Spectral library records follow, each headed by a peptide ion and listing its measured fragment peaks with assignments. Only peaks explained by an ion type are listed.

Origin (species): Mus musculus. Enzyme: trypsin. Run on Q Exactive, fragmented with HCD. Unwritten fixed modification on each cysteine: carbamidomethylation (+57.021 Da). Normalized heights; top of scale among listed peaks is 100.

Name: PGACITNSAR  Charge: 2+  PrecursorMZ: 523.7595
74.061 51 imm(T)
86.097 53 imm(L/I)
112.087 12 imm(R-NH3)
127.087 35 a2
155.081 97 b2
175.119 86 y1
226.119 63 b3
386.149 41 b4
548.280 88 y5
661.356 56 y6
821.387 67 y7
892.429 27 y8
949.452 100 y9
ID confidence: 99%

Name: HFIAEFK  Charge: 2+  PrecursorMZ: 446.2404
84.045 16 imm(E-H2O)
84.081 37 imm(K-NH3)
86.097 76 imm(L/I)
102.056 19 imm(E)
110.072 100 imm(H)
120.081 31 imm(F)
129.103 54 y1-H2O
130.086 31 y1-NH3
147.113 57 y1
257.140 27 a2
285.135 40 b2
294.181 41 y2
380.210 10 b3-H2O
598.299 16 b5
607.344 12 y5
ID confidence: 85%

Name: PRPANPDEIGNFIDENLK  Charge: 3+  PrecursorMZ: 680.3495
213.088 21 PD internal
254.161 20 b2
342.131 10 PDE internal
374.240 8 y3
374.691 28 b7²⁺
439.212 60 b8²⁺
503.284 16 y4
524.269 8 b10²⁺
536.297 75 b5
581.284 7 b11²⁺
618.310 44 y5
654.823 7 b12²⁺
655.321 7 b12²⁺ iso1
731.390 48 y6
748.374 34 b7
877.417 100 b8
990.495 19 b9
992.505 23 y8
1032.508 17 y9-NH3
1047.525 9 b10
1049.527 62 y9
1161.577 8 b11
1162.594 18 y10
ID confidence: 99%

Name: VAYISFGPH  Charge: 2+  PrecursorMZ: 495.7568
70.066 71 imm(P)
72.082 82 imm(V)
86.097 55 imm(L/I)
110.072 14 imm(H)
120.081 68 imm(F)
136.076 100 imm(Y)
143.118 43 a2
156.077 15 y1
171.113 25 b2
235.121 5 y2-H2O
249.160 36 YI-CO internal
253.129 17 y2
277.156 6 YI internal
310.151 20 y3
334.176 12 b3
457.219 14 y4
544.252 45 y5
657.339 18 y6
820.399 20 y7
891.433 8 y8
ID confidence: 99%

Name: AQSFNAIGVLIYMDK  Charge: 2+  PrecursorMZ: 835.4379
120.081 14 imm(F)
147.112 7 y1
183.077 32 b2-NH3
200.103 70 b2
207.113 8 SF-CO internal
235.109 9 SF internal
262.140 14 y2
269.124 15 b3-H2O
270.182 10 IGV internal
287.134 8 b3
349.148 9 SFN internal
383.265 13 IGVL internal
393.179 36 y3
416.195 10 b4-H2O
420.188 14 SFNA internal
531.223 32 b5-NH3
556.242 68 y4
602.258 12 b6-NH3
669.327 18 y5
782.412 33 y6
938.495 100 y8
1051.592 44 y9
1122.626 40 y10
1236.675 16 y11
1470.764 40 y13
ID confidence: 99%